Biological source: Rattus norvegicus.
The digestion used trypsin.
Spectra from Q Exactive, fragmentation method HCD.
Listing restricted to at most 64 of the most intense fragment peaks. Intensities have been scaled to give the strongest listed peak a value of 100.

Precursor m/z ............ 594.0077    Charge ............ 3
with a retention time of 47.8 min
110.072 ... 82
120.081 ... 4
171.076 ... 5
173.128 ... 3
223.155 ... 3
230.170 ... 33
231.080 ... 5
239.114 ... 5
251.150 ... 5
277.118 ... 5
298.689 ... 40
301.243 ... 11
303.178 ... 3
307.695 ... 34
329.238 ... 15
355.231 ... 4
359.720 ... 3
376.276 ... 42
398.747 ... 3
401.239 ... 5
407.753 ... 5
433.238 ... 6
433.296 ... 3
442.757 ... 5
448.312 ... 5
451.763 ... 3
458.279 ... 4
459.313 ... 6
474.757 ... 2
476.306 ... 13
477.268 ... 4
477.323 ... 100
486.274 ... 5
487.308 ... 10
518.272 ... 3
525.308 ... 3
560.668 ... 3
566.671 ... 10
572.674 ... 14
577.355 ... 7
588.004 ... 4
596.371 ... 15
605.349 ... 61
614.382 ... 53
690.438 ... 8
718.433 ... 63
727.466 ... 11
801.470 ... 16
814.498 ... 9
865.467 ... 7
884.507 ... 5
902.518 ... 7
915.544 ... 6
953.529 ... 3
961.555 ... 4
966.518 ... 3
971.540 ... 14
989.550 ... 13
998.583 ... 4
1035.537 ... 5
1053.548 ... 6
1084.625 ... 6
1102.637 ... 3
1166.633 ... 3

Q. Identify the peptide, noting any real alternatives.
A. [TMT6plex]-VFELM[Oxidation]TSLHTK[TMT6plex] (0.99)

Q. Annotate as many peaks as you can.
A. y2 (477.323); immonium H (110.072); b4 (718.433); b3 (605.349); y3 (614.382); y1 (376.276); y3-H2O++ (298.689); y3++ (307.695); whole tag (230.170); b5-CH4SO (801.470); y3-H2O (596.371); b1 (329.238); parent-CH4SO+++ (572.674); b2 (476.306); b7-CH4SO (989.550); y4 (727.466); a1 (301.243); y5 (814.498); a4 (690.438); b5 (865.467); b6-CH4SO (902.518); a3 (577.355); y6 (915.544); b7 (1053.548); y2-H2O (459.313); internal LH (251.150); b7-H2O (1035.537); a2 (448.312); internal HT (239.114); y5++ (407.753); internal FE (277.118); immonium F (120.081); y4-H2O++ (355.231); y7-CH4SO (998.583); y6++ (458.279); parent-H2O+++ (588.004); b8-CH4SO (1102.637); b6 (966.518); y5-H2O++ (398.747); b8 (1166.633); internal LH-CO (223.155)

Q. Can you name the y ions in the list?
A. y1, y2, y3, y4, y5 and y6.

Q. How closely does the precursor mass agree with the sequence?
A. Calculation gives m/z 594.0075, hence an error of +0.4 ppm.